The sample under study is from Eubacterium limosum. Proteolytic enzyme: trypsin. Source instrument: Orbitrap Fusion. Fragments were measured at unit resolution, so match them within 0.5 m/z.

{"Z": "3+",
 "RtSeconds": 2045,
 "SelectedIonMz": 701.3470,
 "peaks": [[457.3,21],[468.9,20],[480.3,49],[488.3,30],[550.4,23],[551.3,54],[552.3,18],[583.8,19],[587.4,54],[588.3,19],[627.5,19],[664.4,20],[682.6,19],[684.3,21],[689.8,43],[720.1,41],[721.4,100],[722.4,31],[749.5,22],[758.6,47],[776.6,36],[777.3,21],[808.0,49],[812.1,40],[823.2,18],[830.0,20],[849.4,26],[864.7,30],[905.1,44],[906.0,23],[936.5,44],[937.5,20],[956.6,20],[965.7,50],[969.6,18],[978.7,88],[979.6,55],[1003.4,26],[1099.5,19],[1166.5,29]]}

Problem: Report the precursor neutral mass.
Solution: With 1.00728 as the proton mass, (m/z − 1.00728) × 3 = 2101.019 Da.

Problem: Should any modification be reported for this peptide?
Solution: No reportable modification.

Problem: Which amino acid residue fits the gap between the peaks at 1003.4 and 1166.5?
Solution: A difference of 163.1 is observed; it matches tyrosine (Y), residue mass 163.1.

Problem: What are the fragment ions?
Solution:
y4: 480.3
y5 +A: 551.3
y6 +L: 664.4
y7 +G: 721.4
y8 +Q: 849.4
y9 +S: 936.5
y9²⁺: 468.9
y10 +Y: 1099.5
y10²⁺: 550.4
y15²⁺: 758.6
y16²⁺ +V: 808.0
y17²⁺ +L: 864.7
y19²⁺ +AM: 965.7
b5: 488.3
b6 +V: 587.4
b11: 1003.4
b12 +Y: 1166.5
b12²⁺: 583.8
b13²⁺ +S: 627.5
b15²⁺ +QG: 720.1
b16²⁺ +L: 776.6
b17²⁺ +A: 812.1
b19²⁺ +DA: 905.1
b20²⁺ +F: 978.7
y15-H2O²⁺: 749.5
y19-H2O²⁺: 956.6
b7-NH3: 684.3
b14-H2O²⁺: 682.6
b20-H2O²⁺: 969.6
y5 13C: 552.3
b6 13C: 588.3
y7 13C: 722.4
y9 13C: 937.5

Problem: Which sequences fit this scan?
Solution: TAAMLVNSGSAYSQGLADAFK
Certainty: very high, 99%